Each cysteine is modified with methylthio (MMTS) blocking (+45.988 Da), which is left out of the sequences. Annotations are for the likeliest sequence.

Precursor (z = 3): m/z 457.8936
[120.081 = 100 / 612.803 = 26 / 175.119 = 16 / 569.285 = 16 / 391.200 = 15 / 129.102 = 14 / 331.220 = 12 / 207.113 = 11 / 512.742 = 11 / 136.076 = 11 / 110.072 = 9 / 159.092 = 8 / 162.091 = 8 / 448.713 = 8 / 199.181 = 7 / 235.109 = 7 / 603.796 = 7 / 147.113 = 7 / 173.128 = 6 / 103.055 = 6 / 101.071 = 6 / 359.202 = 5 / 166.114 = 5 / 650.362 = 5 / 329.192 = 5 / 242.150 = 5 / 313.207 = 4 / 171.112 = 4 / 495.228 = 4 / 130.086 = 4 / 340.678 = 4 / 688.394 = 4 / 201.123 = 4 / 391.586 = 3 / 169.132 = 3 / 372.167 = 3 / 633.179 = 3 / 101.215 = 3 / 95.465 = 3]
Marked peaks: y1 +R = 175.119, y2 +R = 331.220, y2(2+) = 166.114, y5(2+) +SFD = 340.678, y6(2+) +T = 391.200, y7(2+) +D = 448.713, y8(2+) +Q = 512.742, y9(2+) +I = 569.285, y10(2+) +S = 612.803, b2 +FS = 235.109, y2-18 = 313.207, y10-18(2+) = 603.796, a2 = 207.113, int SI-28 = 173.128, int SI = 201.123, int IQ = 242.150, imm(Q) = 101.071, imm(F) = 120.081
Best candidate: FSIQDTSFDRR (0.99)
Monoisotopic mass: 1370.6579 Da
Error: +0.8 ppm
Bond coverage: 8 of 10
Taxon: Diaphorina citri
Neutral mass: 1370.659 Da

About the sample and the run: Species: Diaphorina citri. The protease used was trypsin. Run on Q Exactive.